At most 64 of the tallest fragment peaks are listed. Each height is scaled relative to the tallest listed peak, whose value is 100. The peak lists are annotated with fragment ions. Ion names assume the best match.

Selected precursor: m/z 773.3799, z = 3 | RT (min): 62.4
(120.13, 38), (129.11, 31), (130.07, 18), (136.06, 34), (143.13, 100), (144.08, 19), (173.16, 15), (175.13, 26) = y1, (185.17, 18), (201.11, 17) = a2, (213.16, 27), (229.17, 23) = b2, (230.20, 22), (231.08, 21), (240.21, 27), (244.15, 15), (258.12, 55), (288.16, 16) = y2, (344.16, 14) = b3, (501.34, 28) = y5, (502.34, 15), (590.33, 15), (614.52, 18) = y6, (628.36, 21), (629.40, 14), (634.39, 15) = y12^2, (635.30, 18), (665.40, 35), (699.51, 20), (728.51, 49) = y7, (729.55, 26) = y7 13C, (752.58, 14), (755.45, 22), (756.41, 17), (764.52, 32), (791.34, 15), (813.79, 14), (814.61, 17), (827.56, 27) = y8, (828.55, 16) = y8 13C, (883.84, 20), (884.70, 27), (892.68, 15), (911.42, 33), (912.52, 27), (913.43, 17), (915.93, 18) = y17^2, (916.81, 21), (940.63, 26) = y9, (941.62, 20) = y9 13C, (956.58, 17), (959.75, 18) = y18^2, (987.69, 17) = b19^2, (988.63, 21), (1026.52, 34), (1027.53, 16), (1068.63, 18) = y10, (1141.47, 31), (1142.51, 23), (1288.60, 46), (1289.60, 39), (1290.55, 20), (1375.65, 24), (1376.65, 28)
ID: (ac)-ADDGSGM(ox)TEEAQKLVNIGVGLR, very high
Molecular formula: C95H160N28O37S
Precursor mass error: -1.8 ppm
Share of listed intensity explained: 25%
Backbone bonds with an ion: 14 of 21
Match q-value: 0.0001
Species: Exaiptasia diaphana

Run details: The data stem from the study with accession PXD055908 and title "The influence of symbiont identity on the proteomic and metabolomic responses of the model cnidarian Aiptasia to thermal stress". The sample was obtained from Exaiptasia diaphana. The sample: material: host tissue fraction (symbionts removed). Proteins were digested with trypsin. The mass spectrometer used was Orbitrap Fusion Lumos, with HCD as the fragmentation method. Fragments were measured at unit resolution, so match them within 0.5 m/z.